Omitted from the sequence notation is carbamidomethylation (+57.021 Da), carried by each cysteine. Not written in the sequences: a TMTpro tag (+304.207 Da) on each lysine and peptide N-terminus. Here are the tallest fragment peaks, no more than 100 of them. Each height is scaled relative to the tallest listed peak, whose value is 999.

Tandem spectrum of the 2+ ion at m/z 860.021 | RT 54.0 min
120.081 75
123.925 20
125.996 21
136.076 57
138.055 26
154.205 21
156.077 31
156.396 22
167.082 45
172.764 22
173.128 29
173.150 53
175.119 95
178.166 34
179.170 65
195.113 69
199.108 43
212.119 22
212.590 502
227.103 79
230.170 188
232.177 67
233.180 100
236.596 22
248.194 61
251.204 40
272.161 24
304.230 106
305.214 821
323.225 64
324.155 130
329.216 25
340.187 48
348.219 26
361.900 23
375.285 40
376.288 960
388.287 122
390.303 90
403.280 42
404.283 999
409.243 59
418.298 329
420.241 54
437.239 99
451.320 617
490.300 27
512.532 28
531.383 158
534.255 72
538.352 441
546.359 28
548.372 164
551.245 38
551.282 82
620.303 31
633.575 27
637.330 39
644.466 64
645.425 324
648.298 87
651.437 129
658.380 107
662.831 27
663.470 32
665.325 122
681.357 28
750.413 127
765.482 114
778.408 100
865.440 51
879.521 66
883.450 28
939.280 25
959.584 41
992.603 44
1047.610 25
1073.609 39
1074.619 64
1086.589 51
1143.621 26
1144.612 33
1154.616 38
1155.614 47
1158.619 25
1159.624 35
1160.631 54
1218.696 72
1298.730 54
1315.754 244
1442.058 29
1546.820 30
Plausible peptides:
  VPPELNNISK | 0.99
Formula: C65[13C]14H133N15[15N]4O22
Calculated monoisotopic mass: 1718.0224 Da
Bond coverage: 8 of 9
Precursor neutral mass: 1718.027 Da
Residues whose order the peaks leave open: P3-E4
Fragment assignments: 404.28: b(1), 376.29: a(1), 305.21: tag ion, 451.32: y(1), 538.35: y(2), 1315.75: y(9), 324.16: int PPE, 651.44: y(3), 665.33: int PPELNN, 765.48: y(4), 658.38: y(9)^2, 437.24: int PPEL, 551.28: int PPELN, 1218.70: y(8), 879.52: y(5), 1298.73: y(9)-NH3, 340.19: int PEL, 992.60: y(6), 681.36: int PELNNI

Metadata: This one is from Rattus norvegicus. Sample conditions: material: whole brain. The proteins had been digested by trypsin. The fragmentation method was HCD, and the measurements were made on Orbitrap Fusion.